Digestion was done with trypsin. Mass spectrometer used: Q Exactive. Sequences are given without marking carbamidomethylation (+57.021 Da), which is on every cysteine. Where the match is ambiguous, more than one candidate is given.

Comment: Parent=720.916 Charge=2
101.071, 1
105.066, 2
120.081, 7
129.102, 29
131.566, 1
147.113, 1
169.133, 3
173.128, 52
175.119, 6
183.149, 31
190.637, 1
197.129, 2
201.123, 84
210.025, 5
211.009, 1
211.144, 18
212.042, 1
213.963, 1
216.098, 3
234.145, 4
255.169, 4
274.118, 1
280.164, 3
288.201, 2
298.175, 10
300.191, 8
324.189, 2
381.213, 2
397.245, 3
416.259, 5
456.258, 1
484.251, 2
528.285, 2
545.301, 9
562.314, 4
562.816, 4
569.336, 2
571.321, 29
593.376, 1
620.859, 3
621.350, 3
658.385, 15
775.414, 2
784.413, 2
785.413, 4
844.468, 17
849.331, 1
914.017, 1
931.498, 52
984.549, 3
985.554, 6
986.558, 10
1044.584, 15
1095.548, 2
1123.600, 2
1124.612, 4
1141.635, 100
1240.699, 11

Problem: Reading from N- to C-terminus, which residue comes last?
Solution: The residue is arginine (R).

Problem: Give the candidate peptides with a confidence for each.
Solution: TVVPLSWLEQLR - 0.99

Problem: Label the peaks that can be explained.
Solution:
y1+ 175.119
y2+ 288.201
y3+ 416.259
y4+ 545.301
y5+ 658.385
y6+ 844.468
y7+ 931.498
y8+ 1044.584
y9+ 1141.635
y9++ 571.321
y10+ 1240.699
y10++ 620.859
b2+ 201.123
b3+ 300.191
b4+ 397.245
y9-NH3+ 1124.612
y9-H2O++ 562.314
a2+ 173.128
int(VP-CO) 169.133
int(PL-CO) 183.149
int(VP) 197.129
int(PL) 211.144
int(SW) 274.118
int(PLS-H2O) 280.164
int(PLS) 298.175
int(PLSW) 484.251
immonium Q 101.071
y9-H2O++ 13C 562.816